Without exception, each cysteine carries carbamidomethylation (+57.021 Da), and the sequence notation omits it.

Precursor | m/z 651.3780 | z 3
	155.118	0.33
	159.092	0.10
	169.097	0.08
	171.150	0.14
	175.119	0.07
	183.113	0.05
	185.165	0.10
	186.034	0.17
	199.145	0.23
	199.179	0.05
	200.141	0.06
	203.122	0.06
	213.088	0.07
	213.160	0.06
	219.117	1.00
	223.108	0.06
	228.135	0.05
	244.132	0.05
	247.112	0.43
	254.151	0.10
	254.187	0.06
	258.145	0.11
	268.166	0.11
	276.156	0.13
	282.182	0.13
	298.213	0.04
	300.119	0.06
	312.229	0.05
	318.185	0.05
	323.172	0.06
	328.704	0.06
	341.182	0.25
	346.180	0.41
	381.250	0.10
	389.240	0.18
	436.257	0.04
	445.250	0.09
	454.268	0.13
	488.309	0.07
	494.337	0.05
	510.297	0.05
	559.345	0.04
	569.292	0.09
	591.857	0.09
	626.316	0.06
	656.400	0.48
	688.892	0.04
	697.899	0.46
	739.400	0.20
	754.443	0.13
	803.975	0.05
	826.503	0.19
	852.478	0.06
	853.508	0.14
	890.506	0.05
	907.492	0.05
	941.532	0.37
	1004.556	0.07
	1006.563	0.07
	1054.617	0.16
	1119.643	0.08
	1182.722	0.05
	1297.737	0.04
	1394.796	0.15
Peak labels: y2 +EK 276.156 | y3 +L 389.240 | y4 +V 488.309 | y5 +A 559.345 | y6 +P 656.400 | y6^2+ 328.704 | y8 +GL 826.503 | y9 +D 941.532 | y10 +I 1054.617 | y11 +K 1182.722 | y11^2+ 591.857 | y12 +D 1297.737 | y13 +P 1394.796 | y13^2+ 697.899 | y14^2+ +L 754.443 | y15^2+ +V 803.975 | y16^2+ +V 853.508 | b2 +M(ox)V 247.112 | b3 +V 346.180 | b4 +V 445.250 | y2-H2O 258.145 | y13-H2O^2+ 688.892 | b2-CH4SO 183.113 | b3-CH4SO 282.182 | b4-CH4SO 381.250 | b5-CH4SO 494.337 | b11-CH4SO 1119.643 | a2 219.117 | a3 318.185 | int(PA) 169.097 | int(VV-CO) 171.150 | int(VL-CO) 185.165 | int(VV) 199.145 | int(PD) 213.088 | int(VL) 213.160 | int(DK) 244.132 | int(GLP) 268.166 | int(VVV) 298.213 | int(VVL) 312.229 | int(PDK) 341.182 | int(LPDK) 454.268 | int(PAVLE) 510.297 | int(PDKID) 569.292 | int(PDKIDG) 626.316
Proposed peptide: M(ox)VVVLPDKIDGLPAVLEK
Confidence: very strong, 99%
Error: +3.0 ppm
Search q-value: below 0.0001
Neutral mass: 1951.112 Da

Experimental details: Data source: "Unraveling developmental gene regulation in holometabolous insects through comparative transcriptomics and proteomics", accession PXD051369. Source species: Bombyx mori. Sample details: material: whole animal; time: pupa, day 3 post-pupation; stage: pupa. The proteins were cleaved with trypsin. The peptide ions were fragmented by HCD; the mass spectrometer was Orbitrap Exploris 480.